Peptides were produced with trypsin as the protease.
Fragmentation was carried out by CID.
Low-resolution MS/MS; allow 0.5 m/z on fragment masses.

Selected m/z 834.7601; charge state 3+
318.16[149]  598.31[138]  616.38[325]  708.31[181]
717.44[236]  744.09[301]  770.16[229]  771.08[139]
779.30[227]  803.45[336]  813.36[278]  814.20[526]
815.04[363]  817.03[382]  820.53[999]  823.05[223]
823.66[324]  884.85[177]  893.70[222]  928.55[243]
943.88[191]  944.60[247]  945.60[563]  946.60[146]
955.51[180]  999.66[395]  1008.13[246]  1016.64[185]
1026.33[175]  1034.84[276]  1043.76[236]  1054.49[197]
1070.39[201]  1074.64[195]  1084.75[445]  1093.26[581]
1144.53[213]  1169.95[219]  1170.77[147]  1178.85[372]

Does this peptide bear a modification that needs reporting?
Yes. Modification entry: carbamylation on K22.

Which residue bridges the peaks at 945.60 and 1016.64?
The match is alanine (A): gap 71.04, residue mass 71.04.

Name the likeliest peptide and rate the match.
TMEERLANEILDAANNTGAAVK(carb)K
How sure: 0.85
Close rivals: another sequence or form, 0.15

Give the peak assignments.
y2 at 318.16, y6-H2O at 598.31, y6 at 616.38, b12^2 at 708.31, y7 at 717.44, b13^2 at 744.09, b14^2 or y15^2 at 779.30, b7-H2O or y8-H2O at 813.36, b16^2 at 893.70, b17^2 at 943.88, y9 at 945.60, y9 isotope at 946.60, b19^2 at 1008.13, y10 at 1016.64, b20^2 at 1043.76, b9 at 1074.64, b21^2 at 1093.26, b22^2 at 1178.85

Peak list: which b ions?
b9, b12, b13, b16, b17, b19, b20, b21 and b22.

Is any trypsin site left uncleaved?
The chain stayed uncut after R5, which makes 1.

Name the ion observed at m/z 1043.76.
m/z 1043.76 is due to b20^2, that is, the first 20 residues (TMEERLANEILDAANNTGAA), charge 2+.